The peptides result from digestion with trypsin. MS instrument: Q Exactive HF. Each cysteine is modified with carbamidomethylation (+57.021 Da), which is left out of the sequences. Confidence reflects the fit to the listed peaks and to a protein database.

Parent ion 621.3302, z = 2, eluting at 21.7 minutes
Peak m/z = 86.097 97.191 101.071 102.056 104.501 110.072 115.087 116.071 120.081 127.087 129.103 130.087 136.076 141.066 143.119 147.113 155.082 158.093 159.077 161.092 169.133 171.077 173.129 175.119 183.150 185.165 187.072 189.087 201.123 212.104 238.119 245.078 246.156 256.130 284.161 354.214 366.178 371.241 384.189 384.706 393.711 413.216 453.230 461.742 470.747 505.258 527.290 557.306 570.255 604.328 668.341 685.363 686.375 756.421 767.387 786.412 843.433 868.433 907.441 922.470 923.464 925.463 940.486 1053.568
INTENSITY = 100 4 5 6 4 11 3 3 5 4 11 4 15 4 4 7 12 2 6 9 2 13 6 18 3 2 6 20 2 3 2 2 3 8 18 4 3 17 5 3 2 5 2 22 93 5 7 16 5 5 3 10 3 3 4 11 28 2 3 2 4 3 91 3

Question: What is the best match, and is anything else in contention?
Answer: TSLPGTQGEPVR, confident

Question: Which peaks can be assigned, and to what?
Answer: 175.119 (y1), 371.241 (y3), 557.306 (y5), 786.412 (y7), 393.711 (y7++), 843.433 (y8), 940.486 (y9), 470.747 (y9++), 1053.568 (y10), 527.290 (y10++), 189.087 (b2), 158.093 (y1-NH3), 354.214 (y3-NH3), 668.341 (y6-NH3), 384.706 (y7-H2O++), 413.216 (y8-H2O++), 922.470 (y9-H2O), 923.464 (y9-NH3), 461.742 (y9-H2O++), 171.077 (b2-H2O), 284.161 (b3-H2O), 161.092 (a2), 127.087 (int PG-CO), 141.066 (int GT-H2O), 155.082 (int PG), 159.077 (int GT), 173.129 (int SL-CO), 187.072 (int GE), 201.123 (int SL), 238.119 (int PGT-H2O), 256.130 (int PGT), 384.189 (int PGTQ), 570.255 (int PGTQGE), 86.097 (imm L/I), 101.071 (imm Q), 102.056 (imm E)

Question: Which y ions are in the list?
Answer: y1, y3, y5, y7, y8, y9 and y10.

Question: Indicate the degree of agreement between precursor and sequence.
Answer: +3.8 ppm, based on a calculated m/z of 621.3279.

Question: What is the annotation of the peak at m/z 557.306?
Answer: Ion: y5. m/z: 557.306. Corresponds to the last 5 residues (GEPVR), charge 1+.